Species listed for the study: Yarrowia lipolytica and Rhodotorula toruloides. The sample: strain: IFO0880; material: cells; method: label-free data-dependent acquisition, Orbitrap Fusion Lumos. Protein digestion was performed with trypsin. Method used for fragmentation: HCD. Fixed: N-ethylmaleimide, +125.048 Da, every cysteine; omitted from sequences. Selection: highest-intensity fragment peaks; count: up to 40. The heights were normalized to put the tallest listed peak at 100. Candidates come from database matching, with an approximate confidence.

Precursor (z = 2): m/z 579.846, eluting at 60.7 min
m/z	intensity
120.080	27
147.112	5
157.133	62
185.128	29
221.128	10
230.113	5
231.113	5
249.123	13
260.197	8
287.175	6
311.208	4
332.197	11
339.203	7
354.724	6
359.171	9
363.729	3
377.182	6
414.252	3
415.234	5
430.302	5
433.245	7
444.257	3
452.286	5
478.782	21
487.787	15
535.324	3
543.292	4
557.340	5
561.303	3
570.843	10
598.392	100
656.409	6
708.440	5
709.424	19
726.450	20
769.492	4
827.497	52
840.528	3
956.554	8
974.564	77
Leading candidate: AIFTQPAGIIK (prob. 99%)
Modified residues: none; Formula: C55H91N13O14; Explained intensity: 93%; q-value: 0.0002; Neutral mass: 1157.677 Da; Order taken from the database: A1-I2, P6-A7, G8-I9
Explained peaks:
120.080	27	imm. F
147.112	5	y1+
157.133	62	a2+
185.128	29	b2+
221.128	10	int(FT-CO)
230.113	5	int(TQ)
231.113	5	int(FT-H2O)
249.123	13	int(FT)
260.197	8	y2+
287.175	6	unknown
311.208	4	unknown
332.197	11	b3+
339.203	7	int(PAGI)
354.724	6	unknown
359.171	9	int(FTQ-H2O)
363.729	3	y7++
377.182	6	int(FTQ)
414.252	3	y8++
415.234	5	b4-H2O+
430.302	5	y4+
433.245	7	b4+
444.257	3	unknown
452.286	5	int(PAGII)
478.782	21	y9-H2O++
487.787	15	y9++
535.324	3	y10-H2O++
543.292	4	b5-H2O+
557.340	5	unknown
561.303	3	b5+
570.843	10	precursor-H2O++
598.392	100	y6+
656.409	6	unknown
708.440	5	unknown
709.424	19	y7-NH3+
726.450	20	y7+
769.492	4	unknown
827.497	52	y8+
840.528	3	unknown
956.554	8	y9-H2O+
974.564	77	y9+
Probable second peptide in the scan: GPYALVLAPTR (2+), giving y4+ 444.257, y5+ 557.340, y6+ 656.409, y7+ 769.492, y8+ 840.528